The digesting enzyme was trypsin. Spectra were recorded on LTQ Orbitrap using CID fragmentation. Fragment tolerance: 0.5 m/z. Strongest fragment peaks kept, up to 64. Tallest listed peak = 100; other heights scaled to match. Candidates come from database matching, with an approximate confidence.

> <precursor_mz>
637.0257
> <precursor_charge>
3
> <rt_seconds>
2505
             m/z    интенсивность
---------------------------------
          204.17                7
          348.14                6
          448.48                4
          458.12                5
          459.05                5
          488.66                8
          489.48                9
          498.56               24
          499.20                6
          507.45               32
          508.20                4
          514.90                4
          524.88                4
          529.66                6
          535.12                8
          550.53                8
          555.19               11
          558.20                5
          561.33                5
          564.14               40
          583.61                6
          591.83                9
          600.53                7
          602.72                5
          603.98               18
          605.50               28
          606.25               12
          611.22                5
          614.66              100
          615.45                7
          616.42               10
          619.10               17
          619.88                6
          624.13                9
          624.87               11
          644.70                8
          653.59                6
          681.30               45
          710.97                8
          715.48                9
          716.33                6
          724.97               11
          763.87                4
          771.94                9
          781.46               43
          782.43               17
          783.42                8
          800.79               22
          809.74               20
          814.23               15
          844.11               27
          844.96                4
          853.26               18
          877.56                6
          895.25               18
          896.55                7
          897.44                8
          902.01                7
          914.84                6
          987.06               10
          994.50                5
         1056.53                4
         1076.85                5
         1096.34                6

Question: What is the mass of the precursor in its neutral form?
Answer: The expression (m/z − 1.00728) × 3 evaluates to 1908.055 Da.

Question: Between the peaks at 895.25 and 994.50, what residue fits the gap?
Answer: Measured gap 99.25 versus residue mass 99.07: a match to valine (V).

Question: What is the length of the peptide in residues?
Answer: Residues: 18.

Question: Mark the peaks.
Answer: y4 (348.14) | y6 (624.13) | y7 (681.30) | y9 (895.25) | y10 (994.50) | b5 (603.98) | b7 (814.23) | b8++ (458.12) | b9++ (507.45) | b10++ (564.14) | b11++ (614.66) | b13++ (724.97) | b14++ (781.46) | b15++ (809.74) | b16++ (853.26) | b8-H2O (897.44) | b9-H2O++ (498.56) | b10-H2O++ (555.19) | b15-H2O++ (800.79)

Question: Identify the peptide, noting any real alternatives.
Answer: M[+15.9949]KQSIPITVLTGYLGSGK
Estimated confidence: 99%